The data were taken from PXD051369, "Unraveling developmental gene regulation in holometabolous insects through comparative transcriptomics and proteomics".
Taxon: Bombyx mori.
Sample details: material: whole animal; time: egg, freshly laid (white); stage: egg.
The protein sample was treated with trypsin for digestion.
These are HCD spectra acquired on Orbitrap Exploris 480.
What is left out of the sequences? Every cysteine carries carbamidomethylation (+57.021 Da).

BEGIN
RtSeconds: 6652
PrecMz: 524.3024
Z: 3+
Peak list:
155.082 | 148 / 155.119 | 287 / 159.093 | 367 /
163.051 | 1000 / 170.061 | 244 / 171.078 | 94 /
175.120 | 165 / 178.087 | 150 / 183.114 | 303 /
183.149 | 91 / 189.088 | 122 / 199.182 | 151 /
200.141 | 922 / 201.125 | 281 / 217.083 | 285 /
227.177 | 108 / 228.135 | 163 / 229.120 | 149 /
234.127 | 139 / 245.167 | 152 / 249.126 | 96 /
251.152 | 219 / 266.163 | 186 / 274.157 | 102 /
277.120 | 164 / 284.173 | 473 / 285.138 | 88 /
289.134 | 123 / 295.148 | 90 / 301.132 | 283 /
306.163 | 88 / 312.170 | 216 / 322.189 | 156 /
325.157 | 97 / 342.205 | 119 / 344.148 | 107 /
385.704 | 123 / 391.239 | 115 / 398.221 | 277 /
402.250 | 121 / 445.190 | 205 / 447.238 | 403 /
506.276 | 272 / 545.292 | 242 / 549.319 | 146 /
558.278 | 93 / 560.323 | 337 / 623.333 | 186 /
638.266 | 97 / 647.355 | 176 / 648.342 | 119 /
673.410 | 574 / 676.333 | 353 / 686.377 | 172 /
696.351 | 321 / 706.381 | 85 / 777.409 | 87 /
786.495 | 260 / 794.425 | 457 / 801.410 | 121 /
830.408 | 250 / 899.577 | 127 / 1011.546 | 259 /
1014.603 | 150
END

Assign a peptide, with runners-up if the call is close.
NLTDLDLILIYHK
Conf.: 99%

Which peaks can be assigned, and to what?
200.141 = a2 | 228.135 = b2 | 266.163 = y2-H2O | 284.173 = y2 | 342.205 = int. LDL | 344.148 = int. DLD | 447.238 = y3 | 560.323 = y4 | 673.410 = y5 | 786.495 = y6 | 899.577 = y7 | 1014.603 = y8
Likely interfering peptide: WFEVPLDHFGLGR, charge 3, m/z 524.94; its peaks: 175.120 = y1 | 402.250 = y4 | 549.319 = y5 | 686.377 = y6 | 801.410 = y7 | 1011.546 = y9